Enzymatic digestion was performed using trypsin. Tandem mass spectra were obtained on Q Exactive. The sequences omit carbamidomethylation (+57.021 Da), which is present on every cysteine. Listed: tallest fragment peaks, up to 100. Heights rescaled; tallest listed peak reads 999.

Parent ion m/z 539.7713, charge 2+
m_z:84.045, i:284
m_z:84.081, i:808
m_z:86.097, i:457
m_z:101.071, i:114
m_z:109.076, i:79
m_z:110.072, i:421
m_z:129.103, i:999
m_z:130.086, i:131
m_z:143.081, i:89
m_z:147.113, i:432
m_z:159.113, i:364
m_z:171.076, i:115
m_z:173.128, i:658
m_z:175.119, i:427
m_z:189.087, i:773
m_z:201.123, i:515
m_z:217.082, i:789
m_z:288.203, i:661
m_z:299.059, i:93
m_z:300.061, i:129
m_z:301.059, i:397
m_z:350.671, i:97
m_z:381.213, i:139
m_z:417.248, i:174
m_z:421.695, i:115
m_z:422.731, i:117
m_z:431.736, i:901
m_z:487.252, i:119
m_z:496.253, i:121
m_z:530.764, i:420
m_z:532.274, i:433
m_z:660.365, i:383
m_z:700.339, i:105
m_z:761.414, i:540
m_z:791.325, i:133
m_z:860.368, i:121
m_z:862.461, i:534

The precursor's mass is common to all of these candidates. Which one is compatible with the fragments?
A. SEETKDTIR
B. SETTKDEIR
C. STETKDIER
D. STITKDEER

B fits best.

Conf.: 0.99
Identified fragments: [(431.736, "y7 2+"), (84.081, "immonium K-NH3"), (217.082, "b2"), (189.087, "a2"), (288.203, "y2"), (761.414, "y6"), (862.461, "y7"), (86.097, "immonium L/I"), (532.274, "y4"), (175.119, "y1"), (530.764, "precursor-H2O 2+"), (660.365, "y5"), (84.045, "immonium E-H2O"), (417.248, "y3"), (381.213, "y6 2+"), (496.253, "y8 2+"), (487.252, "y8-H2O 2+"), (422.731, "y7-H2O 2+")]